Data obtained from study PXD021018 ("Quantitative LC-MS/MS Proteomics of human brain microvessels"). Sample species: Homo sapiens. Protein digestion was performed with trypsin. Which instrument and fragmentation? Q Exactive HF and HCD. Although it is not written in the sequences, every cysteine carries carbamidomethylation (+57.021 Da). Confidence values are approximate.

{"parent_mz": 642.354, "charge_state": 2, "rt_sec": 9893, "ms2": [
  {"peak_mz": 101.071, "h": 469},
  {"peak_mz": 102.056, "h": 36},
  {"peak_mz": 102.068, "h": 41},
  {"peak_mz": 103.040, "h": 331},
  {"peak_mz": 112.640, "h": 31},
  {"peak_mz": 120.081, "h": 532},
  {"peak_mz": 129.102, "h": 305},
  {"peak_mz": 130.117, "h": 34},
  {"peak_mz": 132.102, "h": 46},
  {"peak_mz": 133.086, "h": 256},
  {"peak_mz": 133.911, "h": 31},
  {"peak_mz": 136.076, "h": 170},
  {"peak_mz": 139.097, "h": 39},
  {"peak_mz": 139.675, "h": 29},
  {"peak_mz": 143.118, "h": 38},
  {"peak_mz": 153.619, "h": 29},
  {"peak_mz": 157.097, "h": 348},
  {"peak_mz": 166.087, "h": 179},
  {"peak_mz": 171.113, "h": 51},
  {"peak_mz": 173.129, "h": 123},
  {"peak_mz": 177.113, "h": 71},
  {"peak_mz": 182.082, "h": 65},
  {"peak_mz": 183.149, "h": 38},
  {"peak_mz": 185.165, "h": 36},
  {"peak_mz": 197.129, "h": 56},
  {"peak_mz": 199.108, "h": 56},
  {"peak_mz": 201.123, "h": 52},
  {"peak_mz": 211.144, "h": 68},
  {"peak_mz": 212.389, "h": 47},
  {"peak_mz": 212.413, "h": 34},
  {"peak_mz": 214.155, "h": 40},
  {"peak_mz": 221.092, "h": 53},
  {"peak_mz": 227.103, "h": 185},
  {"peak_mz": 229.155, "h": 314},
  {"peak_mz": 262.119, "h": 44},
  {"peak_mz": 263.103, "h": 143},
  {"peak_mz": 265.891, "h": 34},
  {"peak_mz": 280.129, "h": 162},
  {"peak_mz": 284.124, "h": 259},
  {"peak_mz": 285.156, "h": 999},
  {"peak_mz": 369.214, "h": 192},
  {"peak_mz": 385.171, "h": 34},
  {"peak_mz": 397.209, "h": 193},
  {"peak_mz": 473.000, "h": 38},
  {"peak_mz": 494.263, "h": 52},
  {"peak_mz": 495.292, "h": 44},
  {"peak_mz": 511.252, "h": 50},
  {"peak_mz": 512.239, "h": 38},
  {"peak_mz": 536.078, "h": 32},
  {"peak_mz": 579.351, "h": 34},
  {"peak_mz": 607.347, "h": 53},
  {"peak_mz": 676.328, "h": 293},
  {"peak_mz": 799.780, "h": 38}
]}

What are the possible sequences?
GVQIPLPEGINF
Confidence in the match: firm, 99%

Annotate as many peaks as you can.
b_3 at 285.156 | F immonium at 120.081 | Q immonium at 101.071 | b_2 at 157.097 | a_2 at 129.102 | y_6 at 676.328 | internal-PEG at 284.124 | internal-LPEG at 397.209 | internal-PE at 227.103 | y_1 at 166.087 | y_2 at 280.129 | y_2-NH3 at 263.103 | internal-IP at 211.144 | internal-PE-CO at 199.108 | internal-PLPEGI at 607.347 | internal-PLPEG at 494.263 | internal-GI at 171.113 | internal-PEGIN at 511.252 | b_5 at 495.292 | y_2-H2O at 262.119 | internal-IP-CO at 183.149 | internal-GI-CO at 143.118 | E immonium at 102.056

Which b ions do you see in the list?
b2, b3 and b5.

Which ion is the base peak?
Peak at m/z 285.156, assigned b_3: the first 3 residues (GVQ), charge 1+.